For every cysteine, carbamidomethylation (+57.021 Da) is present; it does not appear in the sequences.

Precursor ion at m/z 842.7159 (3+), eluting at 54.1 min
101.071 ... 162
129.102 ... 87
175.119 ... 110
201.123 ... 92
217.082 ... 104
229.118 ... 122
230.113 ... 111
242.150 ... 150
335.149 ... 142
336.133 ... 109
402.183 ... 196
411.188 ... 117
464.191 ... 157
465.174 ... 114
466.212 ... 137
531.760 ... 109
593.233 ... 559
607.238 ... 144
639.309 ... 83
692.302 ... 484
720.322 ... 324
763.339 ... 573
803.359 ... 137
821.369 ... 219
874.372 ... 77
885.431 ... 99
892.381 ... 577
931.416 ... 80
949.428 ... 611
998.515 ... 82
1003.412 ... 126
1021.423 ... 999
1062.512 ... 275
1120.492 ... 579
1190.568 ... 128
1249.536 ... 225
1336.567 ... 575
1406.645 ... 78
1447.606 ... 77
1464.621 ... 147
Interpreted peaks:
  101.071 Q immonium
  175.119 y1
  201.123 int(DL-28)
  217.082 int(ES)
  229.118 int(DL)
  230.113 int(TQ)
  242.150 int(QL)
  335.149 y2
  402.183 b7-18(2+)
  411.188 b7(2+)
  464.191 y3
  466.212 b8-18(2+)
  531.760 b9(2+)
  593.233 y4
  607.238 b5
  639.309 b11(2+)
  692.302 y5
  720.322 b6
  763.339 y6
  803.359 b7-18
  821.369 b7
  874.372 y7-18
  885.431 b8-64
  892.381 y7
  931.416 b8-18
  949.428 b8
  998.515 b9-64
  1003.412 y8-18
  1021.423 y8
  1062.512 b9
  1120.492 y9
  1190.568 b10
  1249.536 y10
  1336.567 y11
  1406.645 b12
  1447.606 y12-17
  1464.621 y12
Shortlist:
- KM(ox)ESDLTQLQSEVEEAVQ(deam)ECR [98%]
Elemental formula: C101H168N28O43S2; Monoisotopic mass: 2525.1261 Da; Matched intensity: 97%; Backbone bonds with an ion: 16 of 20; Protein: Myosin-6 (MYH6, P13533); Protein positions: 1731-1751; Organism: Homo sapiens; Observed mass: 2525.126 Da; Stretches of unproven order: K1-D5

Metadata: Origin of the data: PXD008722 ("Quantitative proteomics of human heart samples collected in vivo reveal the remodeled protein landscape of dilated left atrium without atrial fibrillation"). Origin (species): Homo sapiens. Recorded for this sample: material: right atrium biopsy; clinical group: mitral valve regurgitation; fraction: 12. Digestion protease: trypsin. Instrument = Q Exactive; fragmentation = HCD.